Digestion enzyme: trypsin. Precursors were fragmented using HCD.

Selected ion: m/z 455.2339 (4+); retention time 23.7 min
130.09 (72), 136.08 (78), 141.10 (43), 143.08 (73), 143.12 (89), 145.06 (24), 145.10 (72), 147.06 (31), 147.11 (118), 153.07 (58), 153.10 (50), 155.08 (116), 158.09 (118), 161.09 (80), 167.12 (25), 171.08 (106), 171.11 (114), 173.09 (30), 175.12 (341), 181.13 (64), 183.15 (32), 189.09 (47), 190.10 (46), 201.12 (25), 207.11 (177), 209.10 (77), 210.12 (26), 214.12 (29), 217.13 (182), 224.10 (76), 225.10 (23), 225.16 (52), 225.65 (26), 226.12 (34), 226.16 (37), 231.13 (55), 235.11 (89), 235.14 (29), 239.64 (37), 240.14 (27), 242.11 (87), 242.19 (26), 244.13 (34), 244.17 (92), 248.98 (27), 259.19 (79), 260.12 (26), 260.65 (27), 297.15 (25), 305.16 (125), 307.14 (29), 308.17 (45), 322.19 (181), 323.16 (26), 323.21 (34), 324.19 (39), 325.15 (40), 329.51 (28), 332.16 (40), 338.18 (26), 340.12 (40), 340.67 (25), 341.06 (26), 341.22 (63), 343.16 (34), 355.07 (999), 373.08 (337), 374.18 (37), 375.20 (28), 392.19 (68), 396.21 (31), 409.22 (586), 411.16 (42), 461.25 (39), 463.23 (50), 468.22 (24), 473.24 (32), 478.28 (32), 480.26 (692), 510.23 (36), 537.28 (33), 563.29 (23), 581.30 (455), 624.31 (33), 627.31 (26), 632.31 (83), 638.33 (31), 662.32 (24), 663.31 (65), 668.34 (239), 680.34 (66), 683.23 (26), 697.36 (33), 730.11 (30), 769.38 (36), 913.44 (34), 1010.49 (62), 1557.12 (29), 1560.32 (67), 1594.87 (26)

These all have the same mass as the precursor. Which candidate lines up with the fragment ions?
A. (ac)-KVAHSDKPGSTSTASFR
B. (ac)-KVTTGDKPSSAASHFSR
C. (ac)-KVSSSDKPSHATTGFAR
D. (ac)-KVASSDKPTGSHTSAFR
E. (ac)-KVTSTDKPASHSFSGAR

A, namely (ac)-KVAHSDKPGSTSTASFR.

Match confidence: very strong
Fragment assignments: 143.12 -> a1, 145.06 -> internal-GS, 145.10 -> internal-TA-28, 155.08 -> internal-PG, 158.09 -> y1-17, 161.09 -> internal-ST-28, 171.08 -> internal-ST-18, 171.11 -> b1, 173.09 -> internal-TA, 175.12 -> y1, 189.09 -> internal-ST, 207.11 -> internal-SF-28, 209.10 -> internal-AH, 224.10 -> internal-PGS-18, 225.10 -> internal-HS, 226.16 -> internal-KP, 231.13 -> b4-17^2, 235.11 -> internal-SF, 239.64 -> b4^2, 242.11 -> internal-PGS, 242.19 -> a2, 244.13 -> internal-DK, 260.12 -> internal-STA, 305.16 -> y2-17, 308.17 -> internal-VAH, 322.19 -> y2, 323.21 -> b3-18, 324.19 -> b3-17, 332.16 -> b6-17^2, 340.12 -> internal-HSD, 340.67 -> b6^2, 341.22 -> b3, 343.16 -> internal-PGST, 392.19 -> y3-17, 396.21 -> b7-17^2, 409.22 -> y3, 411.16 -> internal-AHSD, 461.25 -> b4-17, 463.23 -> y4-17, 468.22 -> internal-HSDK, 473.24 -> b9-17^2, 478.28 -> b4, 480.26 -> y4, 563.29 -> y5-18, 581.30 -> y5, 627.31 -> y12^2, 662.32 -> b6-18, 663.31 -> b6-17, 668.34 -> y6, 680.34 -> b6, 769.38 -> y7, 913.44 -> y9, 1010.49 -> y10